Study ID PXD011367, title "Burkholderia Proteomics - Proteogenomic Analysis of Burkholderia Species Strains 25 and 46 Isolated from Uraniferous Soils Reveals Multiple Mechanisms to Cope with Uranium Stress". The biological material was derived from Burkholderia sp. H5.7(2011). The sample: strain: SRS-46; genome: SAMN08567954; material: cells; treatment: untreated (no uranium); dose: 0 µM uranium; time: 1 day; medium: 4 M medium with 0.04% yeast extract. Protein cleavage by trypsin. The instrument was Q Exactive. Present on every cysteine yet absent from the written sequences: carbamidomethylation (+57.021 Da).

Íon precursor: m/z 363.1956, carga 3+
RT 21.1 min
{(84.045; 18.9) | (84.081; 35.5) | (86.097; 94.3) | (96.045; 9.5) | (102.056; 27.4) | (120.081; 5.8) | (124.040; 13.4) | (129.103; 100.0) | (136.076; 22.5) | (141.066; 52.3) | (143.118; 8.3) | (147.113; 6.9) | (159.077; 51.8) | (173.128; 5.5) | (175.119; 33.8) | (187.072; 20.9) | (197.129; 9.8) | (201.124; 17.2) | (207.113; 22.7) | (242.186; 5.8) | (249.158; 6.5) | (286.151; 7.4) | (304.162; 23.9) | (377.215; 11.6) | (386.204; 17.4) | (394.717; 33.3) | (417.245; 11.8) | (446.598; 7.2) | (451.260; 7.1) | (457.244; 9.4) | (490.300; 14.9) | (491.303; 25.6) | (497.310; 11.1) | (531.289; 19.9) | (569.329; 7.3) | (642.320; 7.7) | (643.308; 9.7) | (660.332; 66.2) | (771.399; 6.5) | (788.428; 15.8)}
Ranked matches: {"GEIKENLER": "confident"}
Chemical formula: C45H78N14O17
Precursor error: -1.8 ppm
Neutral mass: 1086.565 Da
Residues the ladder does not order: G1-E2
Peak annotations:
imm. E-18: 84.045
imm. K-17: 84.081
imm. L/I: 86.097
imm. E: 102.056
a2: 159.077
y1: 175.119
b2: 187.072
internal IK: 242.186
y2-18: 286.151
y2: 304.162
y6-17^2+: 386.204
y6^2+: 394.717
y3: 417.245
y7^2+: 451.260
y4: 531.289
y5-18: 642.320
y5-17: 643.308
y5: 660.332
y6-17: 771.399
y6: 788.428